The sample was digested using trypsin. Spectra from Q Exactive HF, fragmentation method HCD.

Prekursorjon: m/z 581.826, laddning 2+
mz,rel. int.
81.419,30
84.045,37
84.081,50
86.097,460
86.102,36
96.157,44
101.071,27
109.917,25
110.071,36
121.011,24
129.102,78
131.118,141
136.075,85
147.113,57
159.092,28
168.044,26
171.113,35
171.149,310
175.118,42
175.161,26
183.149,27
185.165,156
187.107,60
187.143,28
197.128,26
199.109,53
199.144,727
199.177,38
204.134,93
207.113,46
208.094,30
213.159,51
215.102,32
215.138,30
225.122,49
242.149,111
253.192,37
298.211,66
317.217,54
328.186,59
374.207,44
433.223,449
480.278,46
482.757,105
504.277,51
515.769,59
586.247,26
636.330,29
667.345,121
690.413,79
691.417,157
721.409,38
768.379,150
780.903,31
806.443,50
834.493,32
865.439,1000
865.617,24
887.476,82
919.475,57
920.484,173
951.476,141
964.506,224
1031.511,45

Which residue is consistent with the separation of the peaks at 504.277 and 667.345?
Taking the difference yields 163.068, in agreement with tyrosine (Y), residue mass 163.063.

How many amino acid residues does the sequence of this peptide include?
Peptide length = 10 residues.

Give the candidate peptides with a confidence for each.
VVVPTYVTER (confidence 99%)

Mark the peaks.
* 84.045 = imm E-H2O
* 136.075 = imm Y
* 171.113 = internal PT-CO
* 171.149 = a2
* 175.118 = y1
* 197.128 = internal VP
* 199.109 = internal PT
* 199.144 = b2
* 298.211 = b3
* 433.223 = y7^2
* 482.757 = y8^2
* 504.277 = y4
* 667.345 = y5
* 768.379 = y6
* 865.439 = y7
* 964.506 = y8

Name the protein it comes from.
Molybdopterin-dependent oxidoreductase (JAZ07_09075, A0A9E4P588, Candidatus Thiodiazotropha), residues 769 to 778.

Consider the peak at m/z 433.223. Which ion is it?
Peak at m/z 433.223, assigned y7^2: the last 7 residues (PTYVTER), charge 2+.

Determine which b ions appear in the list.
b2 and b3.

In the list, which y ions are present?
y1, y4, y5, y6, y7 and y8.